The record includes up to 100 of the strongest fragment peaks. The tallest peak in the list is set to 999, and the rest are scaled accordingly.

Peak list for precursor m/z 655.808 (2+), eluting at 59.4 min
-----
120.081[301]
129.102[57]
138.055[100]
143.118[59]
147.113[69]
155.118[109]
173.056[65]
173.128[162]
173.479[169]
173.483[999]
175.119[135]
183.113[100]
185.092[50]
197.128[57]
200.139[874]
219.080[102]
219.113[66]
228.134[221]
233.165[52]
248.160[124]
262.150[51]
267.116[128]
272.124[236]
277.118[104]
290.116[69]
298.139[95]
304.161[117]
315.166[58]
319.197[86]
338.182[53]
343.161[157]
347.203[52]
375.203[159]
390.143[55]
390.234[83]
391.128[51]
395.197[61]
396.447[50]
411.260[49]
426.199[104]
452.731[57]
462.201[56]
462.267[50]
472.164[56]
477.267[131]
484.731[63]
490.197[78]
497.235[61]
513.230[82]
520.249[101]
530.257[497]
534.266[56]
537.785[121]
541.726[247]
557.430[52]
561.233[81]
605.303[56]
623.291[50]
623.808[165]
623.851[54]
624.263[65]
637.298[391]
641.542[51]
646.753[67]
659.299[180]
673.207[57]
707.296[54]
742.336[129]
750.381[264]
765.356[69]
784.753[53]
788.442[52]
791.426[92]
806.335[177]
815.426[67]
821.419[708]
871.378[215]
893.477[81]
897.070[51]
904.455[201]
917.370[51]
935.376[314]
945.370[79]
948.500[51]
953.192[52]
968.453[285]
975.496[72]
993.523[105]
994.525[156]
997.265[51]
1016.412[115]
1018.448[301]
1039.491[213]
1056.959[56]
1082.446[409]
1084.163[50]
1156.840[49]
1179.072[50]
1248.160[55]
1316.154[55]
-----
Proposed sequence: GDVAM(ox)AIC(cam)SAATK 0.99
Mods: oxidation on M5 and carbamidomethylation on C8; Elemental formula: C52H91N15O20S2; Monoisotopic mass: 1309.6006 Da; Explained intensity: 31%; Bonds covered: 11 of 12; Neutral mass: 1309.601 Da
Labelled peaks: y8 (821.419); y6 (637.298); y9 (968.453); y7 (750.381); b3 (272.124); y10 (1039.491); y9-CH4SO (904.455); precursor-CH4SO++ (623.808); b4 (343.161); y5 (477.267); y2 (248.160); b5-CH4SO (426.199); y10++ (520.249); y3 (319.197); y4 (390.234); b6 (561.233); b5 (490.197); y10-CH4SO (975.496); int. AM(ox)A (290.116); y1 (147.113); b2 (173.056); y9++ (484.731); b6-CH4SO (497.235); a4 (315.166); y9-CH4SO++ (452.731); y1-H2O (129.102); a5 (462.201); int. C(cam)SAA (390.143)
Probable second peptide in the scan: NLFEM(ox)EPEER [z=2] - y1 (175.119); b2 (228.134); y2 (304.161); b3 (375.203); y4 (530.257); y5 (659.299); y6 (806.335); y7 (935.376); y8 (1082.446)

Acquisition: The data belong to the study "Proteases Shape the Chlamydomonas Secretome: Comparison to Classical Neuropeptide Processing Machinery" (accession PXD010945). The biological source of the sample is Chlamydomonas reinhardtii. Soluble mating secretome separated by SDS-PAGE, gel slices in-gel digested with trypsin; nanoUPLC C18 reversed-phase, 3-35% acetonitrile gradient, Orbitrap Fusion DDA; Mascot search. Experimental condition: material: soluble secretome of mating gametes; extract: SDS-PAGE gel slice, tryptic digest. Enzyme: trypsin. Peptides were fragmented with HCD and the spectra were recorded on Orbitrap Fusion.